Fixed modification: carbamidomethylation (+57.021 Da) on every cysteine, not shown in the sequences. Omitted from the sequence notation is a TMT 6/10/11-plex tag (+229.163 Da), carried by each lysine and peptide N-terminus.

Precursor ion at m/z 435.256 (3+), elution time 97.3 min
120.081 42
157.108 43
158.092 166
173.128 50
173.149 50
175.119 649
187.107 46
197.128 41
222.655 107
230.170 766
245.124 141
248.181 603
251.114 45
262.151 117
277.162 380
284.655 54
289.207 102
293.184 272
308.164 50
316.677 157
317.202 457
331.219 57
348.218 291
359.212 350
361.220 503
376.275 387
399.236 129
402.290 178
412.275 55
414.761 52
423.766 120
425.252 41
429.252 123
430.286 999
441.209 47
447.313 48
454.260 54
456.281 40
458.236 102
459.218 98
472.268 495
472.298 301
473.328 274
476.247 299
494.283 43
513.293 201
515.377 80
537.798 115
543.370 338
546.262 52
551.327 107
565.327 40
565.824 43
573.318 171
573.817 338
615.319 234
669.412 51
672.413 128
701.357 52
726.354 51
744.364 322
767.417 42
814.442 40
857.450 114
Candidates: {"SLIERDVSR": "99%"}
Mods: only the fixed ones | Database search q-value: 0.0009 | Protein's organism: Homo sapiens | Measured neutral mass: 1302.746 Da | Order taken from the database: none
Annotated peaks: 430.29: b2 | 230.17: tag ion | 175.12: y1 | 361.22: y3 | 317.20: b1 | 543.37: b3 | 744.36: y6-NH3 | 476.25: y4 | 615.32: y5-NH3 | 513.29: b7-NH3^2 | 402.29: a2 | 158.09: y1-NH3 | 316.68: y5^2 | 245.12: y2-NH3 | 399.24: int. IER | 672.41: b4 | 429.25: p-H2O^3 | 262.15: y2 | 857.45: y7-NH3 | 458.24: y4-H2O | 289.21: a1 | 459.22: y4-NH3 | 515.38: a3 | 412.28: b2-H2O | 414.76: b5^2 | 308.16: y5-NH3^2 | 187.11: int. VS | 157.11: y1-H2O | 565.82: b8^2 iso1 | 494.28: y8^2 | 565.33: b8^2

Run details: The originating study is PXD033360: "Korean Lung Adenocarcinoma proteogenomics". The sample analysed here came from Homo sapiens. Recorded for this sample: material: lung tissue; clinical group: never-smoker lung adenocarcinoma without EGFR or ALK alteration; extract: tryptic peptides, high-pH reversed-phase fraction, global proteome; fraction: 14. Protein digestion was performed with trypsin. MS instrument: Q Exactive | fragmentation: HCD.